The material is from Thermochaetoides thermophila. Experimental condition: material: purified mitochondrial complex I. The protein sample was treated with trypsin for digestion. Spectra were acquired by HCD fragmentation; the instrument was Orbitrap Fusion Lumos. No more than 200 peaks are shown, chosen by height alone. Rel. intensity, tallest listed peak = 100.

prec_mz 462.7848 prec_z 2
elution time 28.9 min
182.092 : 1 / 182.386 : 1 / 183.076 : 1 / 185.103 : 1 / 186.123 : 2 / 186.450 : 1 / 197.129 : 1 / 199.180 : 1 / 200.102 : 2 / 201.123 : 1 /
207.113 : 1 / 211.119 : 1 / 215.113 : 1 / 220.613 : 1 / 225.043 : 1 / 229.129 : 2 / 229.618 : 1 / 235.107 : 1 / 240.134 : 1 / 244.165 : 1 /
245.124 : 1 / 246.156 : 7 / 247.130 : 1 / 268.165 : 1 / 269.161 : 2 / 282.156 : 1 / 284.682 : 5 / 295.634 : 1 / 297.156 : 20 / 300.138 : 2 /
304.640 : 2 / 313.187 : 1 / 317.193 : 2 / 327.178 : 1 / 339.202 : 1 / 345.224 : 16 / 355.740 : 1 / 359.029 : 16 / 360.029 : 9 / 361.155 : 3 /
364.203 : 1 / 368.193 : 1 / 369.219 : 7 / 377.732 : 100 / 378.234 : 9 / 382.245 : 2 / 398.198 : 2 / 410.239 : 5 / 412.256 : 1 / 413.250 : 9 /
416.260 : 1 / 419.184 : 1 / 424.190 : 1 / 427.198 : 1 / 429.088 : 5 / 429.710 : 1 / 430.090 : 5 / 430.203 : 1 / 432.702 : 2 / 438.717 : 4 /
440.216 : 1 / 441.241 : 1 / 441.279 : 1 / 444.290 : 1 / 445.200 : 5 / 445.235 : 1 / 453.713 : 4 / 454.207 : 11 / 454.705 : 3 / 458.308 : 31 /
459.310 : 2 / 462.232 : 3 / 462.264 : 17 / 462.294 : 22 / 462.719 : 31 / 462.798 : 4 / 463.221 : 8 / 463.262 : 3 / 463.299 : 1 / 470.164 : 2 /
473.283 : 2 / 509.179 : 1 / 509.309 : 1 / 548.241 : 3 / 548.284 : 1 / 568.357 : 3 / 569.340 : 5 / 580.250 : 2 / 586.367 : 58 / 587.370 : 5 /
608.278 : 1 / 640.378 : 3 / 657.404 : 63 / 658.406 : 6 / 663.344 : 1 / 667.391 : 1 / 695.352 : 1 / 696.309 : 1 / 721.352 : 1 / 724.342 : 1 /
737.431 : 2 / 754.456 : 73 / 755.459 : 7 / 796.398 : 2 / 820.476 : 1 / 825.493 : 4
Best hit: VAPAQIVAR, 99%
Molecular formula: C41H73N13O11 | Monoisotopic mass: 923.5553 Da | Precursor error: -0.2 ppm | Matched intensity: 66% | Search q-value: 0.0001 | Residues the ladder does not order: A8-R9
Annotated peaks:
mz,ion
200.102,int AQ
229.129,y2-NH3
240.134,int APA
246.156,y2
268.165,b3
297.156,int PAQ
313.187,int AQI
339.202,b4
345.224,y3
368.193,int APAQ
369.219,y7-NH3²⁺
377.732,y7²⁺
378.234,y7²⁺+i
410.239,int PAQI
412.256,int AQIV
413.250,y8²⁺
441.279,y4-NH3
458.308,y4
459.310,y4+i
509.309,int PAQIV
569.340,y5-NH3
586.367,y5
587.370,y5+i
640.378,y6-NH3
657.404,y6
658.406,y6+i
737.431,y7-NH3
754.456,y7
755.459,y7+i
825.493,y8